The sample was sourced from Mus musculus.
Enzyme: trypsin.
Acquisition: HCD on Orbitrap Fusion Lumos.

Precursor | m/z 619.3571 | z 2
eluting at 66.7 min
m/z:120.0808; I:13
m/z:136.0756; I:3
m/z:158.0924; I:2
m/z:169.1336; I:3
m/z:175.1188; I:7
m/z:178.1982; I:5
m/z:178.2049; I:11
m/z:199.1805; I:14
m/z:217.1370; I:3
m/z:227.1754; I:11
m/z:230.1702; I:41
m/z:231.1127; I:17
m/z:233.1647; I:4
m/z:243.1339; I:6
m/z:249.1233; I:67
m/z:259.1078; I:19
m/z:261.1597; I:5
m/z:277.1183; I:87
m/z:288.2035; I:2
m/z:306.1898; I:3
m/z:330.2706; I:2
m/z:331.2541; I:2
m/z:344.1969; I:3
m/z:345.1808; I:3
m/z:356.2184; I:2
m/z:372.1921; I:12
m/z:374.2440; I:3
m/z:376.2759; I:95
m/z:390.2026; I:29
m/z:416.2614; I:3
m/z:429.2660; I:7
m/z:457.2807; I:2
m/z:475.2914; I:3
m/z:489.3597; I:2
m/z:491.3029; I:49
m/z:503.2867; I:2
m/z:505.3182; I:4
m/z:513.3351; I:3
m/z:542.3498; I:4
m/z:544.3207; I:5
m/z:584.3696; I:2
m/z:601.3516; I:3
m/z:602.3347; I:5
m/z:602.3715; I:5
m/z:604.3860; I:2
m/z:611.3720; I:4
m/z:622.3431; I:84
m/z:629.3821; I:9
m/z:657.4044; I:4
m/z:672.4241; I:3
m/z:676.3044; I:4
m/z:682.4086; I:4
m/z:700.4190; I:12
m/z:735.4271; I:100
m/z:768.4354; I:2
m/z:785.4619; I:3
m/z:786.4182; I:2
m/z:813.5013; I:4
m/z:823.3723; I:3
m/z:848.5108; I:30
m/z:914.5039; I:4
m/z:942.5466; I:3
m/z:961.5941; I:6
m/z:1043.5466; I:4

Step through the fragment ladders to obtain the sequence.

Charge 2+ and m/z 619.3571 put the neutral mass of the precursor at 1236.700 Da.

Reading the y ions from the C-terminus, with water plus a proton (19.018) as the start:
y1 376.2759: +357.2581 = K(+229.16)
y2 491.3029: +115.0270 = D
y3 622.3431: +131.0402 = M
y4 735.4271: +113.0840 = L/I
y5 848.5108: +113.0837 = L/I
y6 961.5941: +113.0833 = L/I
Remaining mass between the last y ion and MH+: 276.11 = a gap (could be E + F, in either order)

Starting from a proton (1.007), the b series reads from the N-terminus:
b2 277.1183: +276.1110 = a gap (could be E + F, in either order)
b3 390.2026: +113.0843 = L/I
b4 503.2867: +113.0841 = L/I

What the steps support is {276.1110}LLLMDK(tmt); they leave the rest open. Read L as L or I.

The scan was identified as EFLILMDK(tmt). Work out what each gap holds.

The gap of 276.1110 is EF, calculated 276.111.
Peptide mass: 1236.699 Da (calculated).

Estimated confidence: 99%
Peak identities:
- 376.28: y1
- 491.30: y2
- 622.34: y3
- 735.43: y4
- 848.51: y5
- 961.59: y6
- 277.12: b2
- 390.20: b3
- 503.29: b4
- 259.11: b2-H2O
- 372.19: b3-H2O
- 249.12: a2
- 475.29: a4
- 199.18: LI-CO internal
- 227.18: LI internal
- 233.16: FL-CO internal
- 261.16: FL internal
- 374.24: FLI internal
- 120.08: imm F
- 230.17: tag ion